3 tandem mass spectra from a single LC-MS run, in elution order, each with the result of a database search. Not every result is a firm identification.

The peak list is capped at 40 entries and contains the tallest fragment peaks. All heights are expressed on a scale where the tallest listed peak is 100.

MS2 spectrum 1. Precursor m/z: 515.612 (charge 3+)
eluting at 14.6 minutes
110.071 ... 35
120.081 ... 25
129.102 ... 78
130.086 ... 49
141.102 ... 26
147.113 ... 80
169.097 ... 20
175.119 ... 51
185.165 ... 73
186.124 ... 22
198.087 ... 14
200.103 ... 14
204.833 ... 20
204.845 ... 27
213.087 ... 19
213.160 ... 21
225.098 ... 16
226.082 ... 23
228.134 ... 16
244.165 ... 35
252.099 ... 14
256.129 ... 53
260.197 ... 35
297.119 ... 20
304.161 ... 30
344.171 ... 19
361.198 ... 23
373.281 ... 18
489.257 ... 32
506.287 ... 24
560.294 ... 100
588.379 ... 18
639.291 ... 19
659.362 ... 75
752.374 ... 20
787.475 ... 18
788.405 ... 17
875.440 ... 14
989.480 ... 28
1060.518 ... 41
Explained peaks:
y1 175.119
a2 185.165
b2 213.160
y2-NH3 344.171
y2 361.198
y3 489.257
y4 560.294
y5 659.362
y6 788.405
y7 875.440
y8 989.480
y9 1060.518
Hits:
1) VLSK[+57.0215]ANSEVAQWR - 75%
Neutral mass: 1543.814 Da

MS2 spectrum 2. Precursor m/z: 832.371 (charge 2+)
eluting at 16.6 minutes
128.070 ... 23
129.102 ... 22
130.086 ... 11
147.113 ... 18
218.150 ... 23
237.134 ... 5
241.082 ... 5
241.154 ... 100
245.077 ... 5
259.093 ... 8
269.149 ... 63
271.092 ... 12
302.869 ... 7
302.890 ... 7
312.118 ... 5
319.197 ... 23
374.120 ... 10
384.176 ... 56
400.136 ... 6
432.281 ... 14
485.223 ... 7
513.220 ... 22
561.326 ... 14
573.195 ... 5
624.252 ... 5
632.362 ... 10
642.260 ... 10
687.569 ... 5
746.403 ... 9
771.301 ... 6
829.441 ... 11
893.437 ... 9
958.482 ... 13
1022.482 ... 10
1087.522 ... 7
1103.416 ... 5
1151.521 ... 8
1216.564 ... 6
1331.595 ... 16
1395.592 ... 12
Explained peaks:
y1-H2O 129.102
y1-NH3 130.086
y1 147.113
y2 218.150
int. EE-H2O 241.082
a2 241.154
int. ED 245.077
int. EE 259.093
b2 269.149
y3 319.197
int. EDE 374.120
b3 384.176
y4 432.281
a4 485.223
b4 513.220
y5 561.326
b5-H2O 624.252
y6 632.362
b5 642.260
y7 746.403
b6 771.301
y8-CH4SO 829.441
y8 893.437
y9-CH4SO 958.482
y9 1022.482
y10-CH4SO 1087.522
b9 1103.416
y10 1151.521
y11-CH4SO 1216.564
y12-CH4SO 1331.595
y12 1395.592
Hits:
1) [+26.0157]-LEDEEEM[+15.9949]NAELTAK - 85%
Modifications: an acetaldehyde adduct on the N-terminus and oxidation on M7; Bonds covered: 12 of 13; Neutral mass: 1662.727 Da

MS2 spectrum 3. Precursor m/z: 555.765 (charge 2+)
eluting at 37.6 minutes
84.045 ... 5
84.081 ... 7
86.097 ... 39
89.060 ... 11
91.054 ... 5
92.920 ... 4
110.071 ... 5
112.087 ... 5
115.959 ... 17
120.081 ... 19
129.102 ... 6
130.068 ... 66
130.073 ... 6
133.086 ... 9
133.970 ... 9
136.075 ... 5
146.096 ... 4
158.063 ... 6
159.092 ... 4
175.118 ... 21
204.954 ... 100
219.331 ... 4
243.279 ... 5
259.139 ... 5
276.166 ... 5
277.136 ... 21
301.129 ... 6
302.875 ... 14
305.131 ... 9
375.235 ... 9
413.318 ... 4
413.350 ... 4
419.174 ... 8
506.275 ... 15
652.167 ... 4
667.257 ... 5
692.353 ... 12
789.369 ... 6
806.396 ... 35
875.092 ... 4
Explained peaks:
immonium R-NH3 112.087
immonium F 120.081
a1 130.068
b1 158.063
immonium W 159.092
y1 175.118
y2-NH3 259.139
y2 276.166
a2 277.136
int. NW 301.129
b2 305.131
y3 375.235
b3 419.174
y4 506.275
y5 692.353
y6-NH3 789.369
y6 806.396
Hits:
1) [+26.0157]-MFNWMVTR - 85%
Modifications: an acetaldehyde adduct on the N-terminus; Bonds covered: 7 of 7; Neutral mass: 1109.515 Da

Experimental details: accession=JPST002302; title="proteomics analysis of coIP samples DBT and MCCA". The sample analysed here came from Mus musculus. Sample conditions: genotype: wild type; treatment: IgG control pull-down. The proteins underwent trypsin digestion. Instrument: Q Exactive; fragmentation: HCD.